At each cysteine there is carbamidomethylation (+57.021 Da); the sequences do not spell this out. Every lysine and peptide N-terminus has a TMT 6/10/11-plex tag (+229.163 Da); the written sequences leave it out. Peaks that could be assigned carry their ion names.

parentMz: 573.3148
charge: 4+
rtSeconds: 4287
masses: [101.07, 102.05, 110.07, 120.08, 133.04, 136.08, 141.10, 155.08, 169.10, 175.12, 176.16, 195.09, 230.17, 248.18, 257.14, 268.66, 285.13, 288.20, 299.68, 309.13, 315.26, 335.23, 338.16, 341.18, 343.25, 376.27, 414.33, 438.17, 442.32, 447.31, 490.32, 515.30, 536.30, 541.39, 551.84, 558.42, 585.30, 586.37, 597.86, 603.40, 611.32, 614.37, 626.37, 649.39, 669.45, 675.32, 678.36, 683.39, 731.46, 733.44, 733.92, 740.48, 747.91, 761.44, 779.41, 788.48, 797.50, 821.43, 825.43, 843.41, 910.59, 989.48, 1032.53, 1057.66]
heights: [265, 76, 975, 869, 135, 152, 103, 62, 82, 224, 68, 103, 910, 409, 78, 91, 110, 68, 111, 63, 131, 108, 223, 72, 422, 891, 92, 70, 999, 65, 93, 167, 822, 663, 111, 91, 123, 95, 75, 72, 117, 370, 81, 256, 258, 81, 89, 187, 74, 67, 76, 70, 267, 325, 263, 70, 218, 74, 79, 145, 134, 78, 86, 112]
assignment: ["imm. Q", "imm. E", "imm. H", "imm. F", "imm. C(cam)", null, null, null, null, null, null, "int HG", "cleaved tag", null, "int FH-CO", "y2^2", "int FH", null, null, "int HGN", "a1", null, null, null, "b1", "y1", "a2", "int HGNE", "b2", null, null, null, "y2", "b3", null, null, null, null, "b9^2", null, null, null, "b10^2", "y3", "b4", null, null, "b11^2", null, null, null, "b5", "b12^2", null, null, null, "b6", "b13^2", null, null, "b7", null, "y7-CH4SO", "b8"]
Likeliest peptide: LVVQAGLFHGNEM[Oxidation]LCK [firm, 99%]
Calculated monoisotopic mass: 2289.2379 Da
Mass error: -3.4 ppm
Cleavages seen: 15 of 15
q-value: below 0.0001

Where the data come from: The sample derives from Mus musculus. Sample details: material: CD4+ T cell blasts; extract: streptavidin affinity purification; mixed: p110δ-AviTag vs control pull-down, unstimulated vs TCR-stimulated. The proteins were cleaved with trypsin. Spectra were acquired by HCD fragmentation; the instrument was Q Exactive Plus.